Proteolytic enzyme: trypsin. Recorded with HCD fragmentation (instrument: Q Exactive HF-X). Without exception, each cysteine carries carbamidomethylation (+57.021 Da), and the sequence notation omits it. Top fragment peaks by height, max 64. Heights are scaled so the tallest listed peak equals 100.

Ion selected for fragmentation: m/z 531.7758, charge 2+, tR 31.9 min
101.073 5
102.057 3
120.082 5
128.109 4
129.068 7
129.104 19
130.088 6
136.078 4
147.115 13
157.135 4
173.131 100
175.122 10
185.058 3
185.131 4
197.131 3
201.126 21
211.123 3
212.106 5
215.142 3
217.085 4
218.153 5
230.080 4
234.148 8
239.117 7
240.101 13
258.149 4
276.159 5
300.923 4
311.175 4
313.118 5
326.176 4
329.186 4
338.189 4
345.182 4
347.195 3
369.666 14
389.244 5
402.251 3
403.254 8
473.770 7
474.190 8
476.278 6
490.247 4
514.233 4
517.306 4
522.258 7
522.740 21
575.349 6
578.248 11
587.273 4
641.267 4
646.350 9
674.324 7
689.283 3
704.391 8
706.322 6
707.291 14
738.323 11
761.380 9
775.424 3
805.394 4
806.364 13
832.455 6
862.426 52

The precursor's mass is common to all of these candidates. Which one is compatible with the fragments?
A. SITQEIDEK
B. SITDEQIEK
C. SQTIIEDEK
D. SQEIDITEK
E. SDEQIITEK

B (SITDEQIEK). Matched fragment ions of the b and y series: 5 for A, 8 for B, 2 for C, 2 for D and 2 for E.

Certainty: very high
Matched peaks:
101.073 → imm. Q
102.057 → imm. E
129.104 → y1-H2O
130.088 → y1-NH3
147.115 → y1
173.131 → a2
197.131 → int IT-H2O
201.126 → b2
215.142 → int IT
217.085 → int TD
258.149 → y2-H2O
276.159 → y2
389.244 → y3
474.190 → int TDEQ
517.306 → y4
646.350 → y5
761.380 → y6
862.426 → y7